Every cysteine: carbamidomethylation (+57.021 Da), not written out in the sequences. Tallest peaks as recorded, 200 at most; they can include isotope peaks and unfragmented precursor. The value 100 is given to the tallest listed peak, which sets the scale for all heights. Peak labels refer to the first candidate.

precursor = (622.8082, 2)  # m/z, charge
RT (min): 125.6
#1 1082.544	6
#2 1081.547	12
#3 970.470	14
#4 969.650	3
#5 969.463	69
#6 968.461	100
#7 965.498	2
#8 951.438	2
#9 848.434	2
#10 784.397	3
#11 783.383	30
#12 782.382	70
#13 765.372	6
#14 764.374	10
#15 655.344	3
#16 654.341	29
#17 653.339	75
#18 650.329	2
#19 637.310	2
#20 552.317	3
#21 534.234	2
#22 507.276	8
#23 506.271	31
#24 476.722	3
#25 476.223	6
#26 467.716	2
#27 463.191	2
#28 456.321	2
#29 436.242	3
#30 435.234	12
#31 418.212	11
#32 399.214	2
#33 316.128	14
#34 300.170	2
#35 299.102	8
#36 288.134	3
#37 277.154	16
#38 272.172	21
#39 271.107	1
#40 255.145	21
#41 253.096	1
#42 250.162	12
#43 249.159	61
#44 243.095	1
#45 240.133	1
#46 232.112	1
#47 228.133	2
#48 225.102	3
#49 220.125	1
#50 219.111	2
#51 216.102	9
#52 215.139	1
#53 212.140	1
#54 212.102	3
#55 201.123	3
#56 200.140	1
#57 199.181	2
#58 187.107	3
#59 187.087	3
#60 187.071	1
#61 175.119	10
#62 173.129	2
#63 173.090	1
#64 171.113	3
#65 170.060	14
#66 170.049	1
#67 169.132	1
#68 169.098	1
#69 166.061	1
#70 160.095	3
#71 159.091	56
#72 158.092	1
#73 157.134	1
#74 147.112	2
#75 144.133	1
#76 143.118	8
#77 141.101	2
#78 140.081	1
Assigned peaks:
y1 +R	175.119
y2 +P	272.172
y3 +Y	435.234
y4 +A	506.271
y5 +F	653.339
y6 +E	782.382
y7 +W	968.461
y8 +L	1081.547
b2 +YL	277.154
y1-NH3	158.092
y2-NH3	255.145
y3-NH3	418.212
y6-H2O	764.374
y7-NH3	951.438
y7-NH3++	476.223
a2	249.159
internal-FA	219.111
internal-WE-CO	288.134
internal-LW	300.170
internal-WE	316.128
internal-WEFA	534.234
imm W	159.091
imm W iso1	160.095
a2 iso1	250.162
y7-NH3++ iso1	476.722
y4 iso1	507.276
y5 iso1	654.341
y5 iso2	655.344
y6-H2O iso1	765.372
y6 iso1	783.383
y7 iso1	969.463
y7 iso2	970.470
y8 iso1	1082.544
Suggested sequence: YLWEFAYPR, probability 0.99
Modified residues: none | Theoretical neutral mass: 1243.6026 Da | Error: -0.6 ppm | Cleavages seen: 8 of 8 | Order not fixed by the main ion series: none

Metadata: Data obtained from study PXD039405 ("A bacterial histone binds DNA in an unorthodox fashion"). The sample: organism: Bdellovibrio bacteriovorus; material: cells; extract: whole cell extract; method: Q Exactive, HCD, 120 min gradient. Digested with trypsin. Fragmentation mode: HCD.